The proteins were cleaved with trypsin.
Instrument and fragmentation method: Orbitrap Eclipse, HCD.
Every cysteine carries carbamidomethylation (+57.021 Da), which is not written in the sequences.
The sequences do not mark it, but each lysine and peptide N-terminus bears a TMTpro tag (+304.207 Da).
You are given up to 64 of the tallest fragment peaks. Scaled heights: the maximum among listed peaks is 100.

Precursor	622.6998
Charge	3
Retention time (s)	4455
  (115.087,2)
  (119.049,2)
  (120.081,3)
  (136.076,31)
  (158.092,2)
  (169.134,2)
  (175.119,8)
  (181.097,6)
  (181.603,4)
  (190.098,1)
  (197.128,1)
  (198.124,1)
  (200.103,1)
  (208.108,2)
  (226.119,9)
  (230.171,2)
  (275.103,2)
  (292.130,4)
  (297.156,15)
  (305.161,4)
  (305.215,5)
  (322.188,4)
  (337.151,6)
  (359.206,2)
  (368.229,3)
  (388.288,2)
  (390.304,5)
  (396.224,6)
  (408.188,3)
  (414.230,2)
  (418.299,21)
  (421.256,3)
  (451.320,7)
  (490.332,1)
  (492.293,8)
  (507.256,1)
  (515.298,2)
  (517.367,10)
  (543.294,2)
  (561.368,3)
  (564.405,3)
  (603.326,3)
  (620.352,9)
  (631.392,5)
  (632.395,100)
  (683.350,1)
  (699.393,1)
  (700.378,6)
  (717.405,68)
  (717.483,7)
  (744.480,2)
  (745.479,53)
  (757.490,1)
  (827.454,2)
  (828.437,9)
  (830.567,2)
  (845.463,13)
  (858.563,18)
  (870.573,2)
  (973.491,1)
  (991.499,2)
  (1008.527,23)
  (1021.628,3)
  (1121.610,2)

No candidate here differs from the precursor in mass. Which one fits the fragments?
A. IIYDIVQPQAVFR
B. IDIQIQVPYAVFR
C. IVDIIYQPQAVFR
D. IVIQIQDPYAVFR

Option C: IVDIIYQPQAVFR. How many b and y ions match? 10 for A, 5 for B, 16 for C and 6 for D.

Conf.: 99%
Peak identities: y1 (175.119) | y2 (322.188) | y3 (421.256) | y4 (492.293) | y5 (620.352) | y6 (717.405) | y6^2 (359.206) | y7 (845.463) | y8 (1008.527) | y9 (1121.610) | b1 (418.299) | b2 (517.367) | b3 (632.395) | b4 (745.479) | b5 (858.563) | b6 (1021.628) | y1-NH3 (158.092) | y2-NH3 (305.161) | y5-NH3 (603.326) | y6-NH3 (700.378) | y7-NH3 (828.437) | y8-NH3 (991.499) | a1 (390.304) | a4 (717.483) | a5 (830.567) | internal QP-CO (198.124) | internal QA (200.103) | internal QP (226.119) | internal YQ (292.130) | internal PQA (297.156) | internal PQAV (396.224) | internal PQAVF (543.294) | F immonium (120.081) | Y immonium (136.076) | intact tag (305.215)